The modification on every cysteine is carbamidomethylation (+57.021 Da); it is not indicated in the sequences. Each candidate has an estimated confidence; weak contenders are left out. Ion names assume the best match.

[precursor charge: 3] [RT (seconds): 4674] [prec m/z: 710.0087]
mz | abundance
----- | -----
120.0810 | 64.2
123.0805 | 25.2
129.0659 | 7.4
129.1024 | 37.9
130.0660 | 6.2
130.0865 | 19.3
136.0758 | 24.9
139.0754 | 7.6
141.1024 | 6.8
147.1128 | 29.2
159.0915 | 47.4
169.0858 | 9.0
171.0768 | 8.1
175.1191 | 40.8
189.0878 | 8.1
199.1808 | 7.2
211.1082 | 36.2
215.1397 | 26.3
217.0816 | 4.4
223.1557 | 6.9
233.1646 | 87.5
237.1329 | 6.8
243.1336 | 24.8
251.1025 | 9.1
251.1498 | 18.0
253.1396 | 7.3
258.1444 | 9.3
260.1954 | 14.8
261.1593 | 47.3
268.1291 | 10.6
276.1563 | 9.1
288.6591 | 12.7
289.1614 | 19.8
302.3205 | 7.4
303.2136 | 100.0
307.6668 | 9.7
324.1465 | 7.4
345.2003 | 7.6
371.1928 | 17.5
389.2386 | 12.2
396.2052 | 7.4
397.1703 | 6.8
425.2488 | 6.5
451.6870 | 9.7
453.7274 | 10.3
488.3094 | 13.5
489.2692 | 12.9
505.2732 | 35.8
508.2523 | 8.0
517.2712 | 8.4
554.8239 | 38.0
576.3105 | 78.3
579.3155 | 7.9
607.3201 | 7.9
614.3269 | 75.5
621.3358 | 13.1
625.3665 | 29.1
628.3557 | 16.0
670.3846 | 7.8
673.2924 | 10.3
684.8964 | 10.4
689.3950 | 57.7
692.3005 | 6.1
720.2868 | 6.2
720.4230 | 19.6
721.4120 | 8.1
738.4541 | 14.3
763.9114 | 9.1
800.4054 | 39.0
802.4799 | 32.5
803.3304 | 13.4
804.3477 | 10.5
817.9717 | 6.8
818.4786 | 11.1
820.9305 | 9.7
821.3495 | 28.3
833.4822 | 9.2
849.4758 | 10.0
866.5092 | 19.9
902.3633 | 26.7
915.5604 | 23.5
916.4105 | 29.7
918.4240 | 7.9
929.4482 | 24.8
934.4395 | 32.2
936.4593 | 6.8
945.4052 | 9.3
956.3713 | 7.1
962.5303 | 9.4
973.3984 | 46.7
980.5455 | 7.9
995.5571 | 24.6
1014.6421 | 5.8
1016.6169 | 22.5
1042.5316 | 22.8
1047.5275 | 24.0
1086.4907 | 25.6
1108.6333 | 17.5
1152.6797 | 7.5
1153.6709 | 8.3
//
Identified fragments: y1+ (175.12), y2+ (289.16), y4+ (517.27), y5+ (614.33), y5++ (307.67), y6+ (800.41), y7+ (929.45), y8+ (1042.53), b2+ (251.15), b6+ (673.29), b8+ (902.36), b8++ (451.69), b9+ (973.40), b10+ (1086.49), b3-H2O+ (396.21), b9-NH3+ (956.37), a2+ (223.16), a9+ (945.41), immonium Y (136.08), immonium W (159.09)
Call: HLYSGDNDAILEWPVENR
Match confidence: confident
Mods: none
Formula: C94H138N26O31
Theoretical neutral mass: 2127.0021 Da
Intensity explained: 24%
Backbone bonds with an ion: 11 of 17
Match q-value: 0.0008
Source protein: Meprin A subunit alpha (Mep1a, P28825)
Protein positions: 488-505
Termini: one end was not made by the enzyme

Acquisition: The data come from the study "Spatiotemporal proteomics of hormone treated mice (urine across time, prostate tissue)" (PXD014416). This one is from Mus musculus. Experimental condition: material: urine; treatment: untreated (before hormone pellet); time: 0 weeks. Proteins were cut into peptides with trypsin. Instrument: Q Exactive (fragmentation by HCD).